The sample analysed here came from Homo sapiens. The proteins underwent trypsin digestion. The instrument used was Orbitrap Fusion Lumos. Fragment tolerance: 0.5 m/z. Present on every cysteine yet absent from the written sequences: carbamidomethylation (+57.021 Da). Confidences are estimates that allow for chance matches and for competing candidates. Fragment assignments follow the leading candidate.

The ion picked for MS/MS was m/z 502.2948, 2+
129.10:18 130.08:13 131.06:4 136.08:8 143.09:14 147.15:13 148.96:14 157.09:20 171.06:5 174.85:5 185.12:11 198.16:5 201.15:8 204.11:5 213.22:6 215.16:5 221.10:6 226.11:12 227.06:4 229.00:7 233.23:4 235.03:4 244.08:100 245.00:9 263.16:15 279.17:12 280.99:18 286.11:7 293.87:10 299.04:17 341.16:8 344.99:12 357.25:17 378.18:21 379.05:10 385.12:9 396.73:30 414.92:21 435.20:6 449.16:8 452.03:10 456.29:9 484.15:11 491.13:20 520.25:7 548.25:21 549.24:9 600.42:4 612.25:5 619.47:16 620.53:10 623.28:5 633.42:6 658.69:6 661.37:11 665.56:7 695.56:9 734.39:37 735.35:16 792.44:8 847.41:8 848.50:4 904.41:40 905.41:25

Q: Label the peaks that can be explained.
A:
a2 or y1-18	129.10
imm(Y)	136.08
y1	147.15
b2	157.09
y2-18	226.11
y2	244.08
y3	357.25
b4	385.12
y4	456.29
a5	520.25
b5	548.25
b5 iso1	549.24
y5	619.47
y6	734.39
y6 iso1	735.35
y7	847.41
y7 iso1	848.50
y8	904.41
y8 iso1	905.41

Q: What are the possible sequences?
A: VGIDYVIPK (confidence 99%)

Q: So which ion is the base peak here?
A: At m/z 244.08: y2, corresponding to the last 2 residues (PK), charge 1+.

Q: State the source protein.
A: Matrin-3 (MATR3, P43243), residues 790 to 798.

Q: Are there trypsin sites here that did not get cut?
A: Zero.